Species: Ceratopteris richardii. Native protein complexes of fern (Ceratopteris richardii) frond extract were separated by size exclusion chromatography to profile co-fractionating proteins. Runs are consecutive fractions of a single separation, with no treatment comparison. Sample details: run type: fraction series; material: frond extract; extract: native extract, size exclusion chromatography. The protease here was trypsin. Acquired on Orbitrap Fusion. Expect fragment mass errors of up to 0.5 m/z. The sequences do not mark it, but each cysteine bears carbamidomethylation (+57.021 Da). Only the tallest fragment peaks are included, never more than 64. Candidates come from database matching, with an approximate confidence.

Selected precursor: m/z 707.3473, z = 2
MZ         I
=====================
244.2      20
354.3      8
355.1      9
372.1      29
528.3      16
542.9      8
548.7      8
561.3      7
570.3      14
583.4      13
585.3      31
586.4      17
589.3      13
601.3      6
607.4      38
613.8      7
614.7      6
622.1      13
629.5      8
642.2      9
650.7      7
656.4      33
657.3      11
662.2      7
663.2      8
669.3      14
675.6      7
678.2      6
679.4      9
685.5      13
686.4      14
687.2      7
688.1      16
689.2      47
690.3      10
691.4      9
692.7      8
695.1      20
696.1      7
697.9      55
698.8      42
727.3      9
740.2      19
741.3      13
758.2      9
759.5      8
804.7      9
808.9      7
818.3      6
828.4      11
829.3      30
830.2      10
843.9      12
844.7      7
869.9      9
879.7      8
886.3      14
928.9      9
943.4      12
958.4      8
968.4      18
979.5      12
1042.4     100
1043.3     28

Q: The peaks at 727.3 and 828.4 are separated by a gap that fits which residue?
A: The gap comes to 101.1. The residue that fits is threonine (T), residue mass 101.0.

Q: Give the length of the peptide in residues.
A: It contains 14 residues.

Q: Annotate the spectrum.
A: {"244.2": "y2 +PK", "372.1": "y3 +Q", "528.3": "y5 +GV", "585.3": "y6 +G", "656.4": "y7 +A", "727.3": "y8 +A", "828.4": "y9 +T", "758.2": "b7", "829.3": "b8 +A", "886.3": "b9 +G", "943.4": "b10 +G", "1042.4": "b11 +V", "354.3": "y3-H2O", "355.1": "y3-NH3", "669.3": "b6-H2O", "740.2": "b7-H2O", "697.9": "parent-H2O(2+)", "657.3": "y7 13C", "830.2": "b8 13C", "1043.3": "b11 13C"}

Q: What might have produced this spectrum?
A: (+42.01)-ADVEETAAGGVQPK
Posterior probability: 99%

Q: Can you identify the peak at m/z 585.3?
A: The signal at m/z 585.3 is annotated y6: the last 6 residues (GGVQPK), charge 1+.

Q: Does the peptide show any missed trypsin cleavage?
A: Count: 0.

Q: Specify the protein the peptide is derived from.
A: 40S ribosomal protein S15 (KP509_37G059400, A0A8T2Q9I2), residues 2 to 15.